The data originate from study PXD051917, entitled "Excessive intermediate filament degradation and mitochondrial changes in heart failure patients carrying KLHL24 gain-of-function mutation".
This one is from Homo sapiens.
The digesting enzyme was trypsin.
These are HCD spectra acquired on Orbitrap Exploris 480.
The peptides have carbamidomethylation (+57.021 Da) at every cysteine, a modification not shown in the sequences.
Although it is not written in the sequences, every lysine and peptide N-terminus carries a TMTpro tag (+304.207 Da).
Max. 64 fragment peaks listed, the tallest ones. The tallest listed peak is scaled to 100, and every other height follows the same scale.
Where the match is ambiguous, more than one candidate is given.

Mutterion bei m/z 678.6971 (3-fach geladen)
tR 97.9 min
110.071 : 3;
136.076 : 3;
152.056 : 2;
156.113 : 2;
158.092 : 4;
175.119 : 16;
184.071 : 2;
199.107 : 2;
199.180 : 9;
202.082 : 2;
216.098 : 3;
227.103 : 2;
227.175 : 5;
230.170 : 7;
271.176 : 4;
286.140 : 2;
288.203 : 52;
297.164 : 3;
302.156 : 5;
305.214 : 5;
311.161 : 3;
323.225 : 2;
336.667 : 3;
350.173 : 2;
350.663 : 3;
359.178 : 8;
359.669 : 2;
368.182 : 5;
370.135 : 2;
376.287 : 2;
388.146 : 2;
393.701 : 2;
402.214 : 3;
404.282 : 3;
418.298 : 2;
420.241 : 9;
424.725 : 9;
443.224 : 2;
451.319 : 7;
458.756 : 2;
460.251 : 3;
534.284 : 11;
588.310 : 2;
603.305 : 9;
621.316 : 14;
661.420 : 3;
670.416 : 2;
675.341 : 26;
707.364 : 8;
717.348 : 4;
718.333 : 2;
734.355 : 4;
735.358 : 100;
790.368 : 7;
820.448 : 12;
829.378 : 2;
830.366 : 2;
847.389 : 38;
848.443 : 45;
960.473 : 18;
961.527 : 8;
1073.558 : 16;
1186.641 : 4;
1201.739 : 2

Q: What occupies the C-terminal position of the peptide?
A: Arginine (R)

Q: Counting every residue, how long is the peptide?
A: The peptide has 16 residues.

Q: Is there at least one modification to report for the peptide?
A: Nope.

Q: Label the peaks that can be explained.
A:
- 175.119: y1
- 288.203: y2
- 460.251: y4
- 588.310: y5
- 675.341: y6
- 790.368: y7
- 847.389: y8
- 960.473: y9
- 1073.558: y10
- 1186.641: y11
- 420.241: b1
- 534.284: b2
- 621.316: b3
- 735.358: b4
- 848.443: b5
- 961.527: b6
- 158.092: y1-NH3
- 271.176: y2-NH3
- 443.224: y4-NH3
- 829.378: y8-H2O
- 830.366: y8-NH3
- 603.305: b3-H2O
- 717.348: b4-H2O
- 718.333: b4-NH3
- 707.364: a4
- 820.448: a5
- 184.071: internal NS-H2O
- 199.180: internal II-CO
- 202.082: internal NS
- 216.098: internal SQ
- 227.175: internal II
- 286.140: internal LGD
- 388.146: internal GDSQ
- 305.214: cleaved tag

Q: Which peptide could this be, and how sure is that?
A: DNSNIILLGDSQGDLR
Probability: 99%
Other contenders: n/a

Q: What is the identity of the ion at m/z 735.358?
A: Peak at m/z 735.358, assigned b4: the first 4 residues (DNSN), charge 1+.

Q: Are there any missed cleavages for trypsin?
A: Missed sites: 0.